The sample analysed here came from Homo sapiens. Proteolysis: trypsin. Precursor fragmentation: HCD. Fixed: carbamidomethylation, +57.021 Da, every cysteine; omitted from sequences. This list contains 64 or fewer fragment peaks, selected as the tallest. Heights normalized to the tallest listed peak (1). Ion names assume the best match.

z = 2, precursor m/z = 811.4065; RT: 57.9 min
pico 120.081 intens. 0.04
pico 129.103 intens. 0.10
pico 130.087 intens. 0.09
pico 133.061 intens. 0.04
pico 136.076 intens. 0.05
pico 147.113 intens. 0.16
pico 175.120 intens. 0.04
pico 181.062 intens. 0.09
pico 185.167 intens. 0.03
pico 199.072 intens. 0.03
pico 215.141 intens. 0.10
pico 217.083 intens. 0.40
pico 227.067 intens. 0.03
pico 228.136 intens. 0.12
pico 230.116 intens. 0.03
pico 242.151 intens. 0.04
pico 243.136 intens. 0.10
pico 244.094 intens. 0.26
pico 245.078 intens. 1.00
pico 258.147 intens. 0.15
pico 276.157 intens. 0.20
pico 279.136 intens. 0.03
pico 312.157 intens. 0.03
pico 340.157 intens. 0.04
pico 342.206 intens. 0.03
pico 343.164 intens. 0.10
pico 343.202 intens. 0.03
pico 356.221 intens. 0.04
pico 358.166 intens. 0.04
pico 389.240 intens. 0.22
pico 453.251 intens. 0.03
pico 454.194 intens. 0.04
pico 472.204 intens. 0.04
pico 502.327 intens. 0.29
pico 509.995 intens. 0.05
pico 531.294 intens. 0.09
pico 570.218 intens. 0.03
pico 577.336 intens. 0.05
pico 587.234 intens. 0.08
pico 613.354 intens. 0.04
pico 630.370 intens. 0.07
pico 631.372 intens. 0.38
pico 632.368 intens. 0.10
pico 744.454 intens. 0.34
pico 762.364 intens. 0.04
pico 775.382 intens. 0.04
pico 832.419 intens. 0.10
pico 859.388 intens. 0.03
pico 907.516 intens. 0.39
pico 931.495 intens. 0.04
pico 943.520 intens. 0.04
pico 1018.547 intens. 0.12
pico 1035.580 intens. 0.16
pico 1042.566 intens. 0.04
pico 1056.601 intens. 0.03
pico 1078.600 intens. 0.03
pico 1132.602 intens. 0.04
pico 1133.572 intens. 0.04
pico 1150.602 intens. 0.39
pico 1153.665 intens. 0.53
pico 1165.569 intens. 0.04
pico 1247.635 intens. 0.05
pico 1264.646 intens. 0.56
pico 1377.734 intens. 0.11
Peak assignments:
y1	147.113
y2	276.157
y3	389.240
y4	502.327
y5	631.372
y6	744.454
y7	907.516
y8	1035.580
y9	1150.602
y10	1264.646
y11	1377.734
b2	245.078
b3	358.166
b4	472.204
b5	587.234
y1-18	129.103
y1-17	130.087
y2-18	258.147
y5-18	613.354
y8-17	1018.547
y9-18	1132.602
y9-17	1133.572
y10-17	1247.635
b2-18	227.067
b3-18	340.157
b4-18	454.194
a2	217.083
Q[Deamidated]L-28 internal	215.141
LN internal	228.136
Q[Deamidated]L internal	243.136
DQ internal	244.094
LND internal	343.164
LEL internal	356.221
imm. Y	136.076
Call: DQ[Deamidated]LNDQYLELLEK
Est. probability: 99%
Modified residues: deamidation on Q2; Molecular formula: C71H112N16O27; Calculated monoisotopic mass: 1620.7883 Da; Source protein: Coiled-coil domain-containing protein 93 (CCDC93, Q567U6); Protein positions: 589-601; Neutral mass: 1620.798 Da